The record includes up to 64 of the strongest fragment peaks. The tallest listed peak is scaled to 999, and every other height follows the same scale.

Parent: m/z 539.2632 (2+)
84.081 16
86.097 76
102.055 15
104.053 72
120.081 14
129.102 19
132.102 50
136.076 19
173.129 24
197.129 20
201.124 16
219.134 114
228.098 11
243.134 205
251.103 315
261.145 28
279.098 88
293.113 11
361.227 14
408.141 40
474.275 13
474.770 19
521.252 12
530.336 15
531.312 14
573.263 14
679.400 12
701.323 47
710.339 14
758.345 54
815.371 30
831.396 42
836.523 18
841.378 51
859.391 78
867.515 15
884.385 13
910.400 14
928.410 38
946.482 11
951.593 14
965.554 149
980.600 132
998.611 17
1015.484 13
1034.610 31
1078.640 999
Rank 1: MPRGMQGTSL (99%)
Precursor error: +1.1 ppm
Bond coverage: 6 of 9
Protein: Protein LMBR1L (LMBR1L, Q6UX01)
Location: 331-340
Fragment annotation:
| m/z | ion |
|---|---|
| 86.097 | imm L/I |
| 104.053 | imm M |
| 132.102 | y1 |
| 201.124 | y2-H2O |
| 219.134 | y2 |
| 573.263 | b5 |
| 701.323 | b6 |
| 758.345 | b7 |
| 831.396 | a8 |
| 841.378 | b8-H2O |
| 859.391 | b8 |
| 928.410 | b9-H2O |
| 946.482 | y9 |

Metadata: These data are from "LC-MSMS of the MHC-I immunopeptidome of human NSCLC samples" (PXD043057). Species: Homo sapiens. Which protease was used? None; the peptides were measured undigested. Instrument: orbitrap.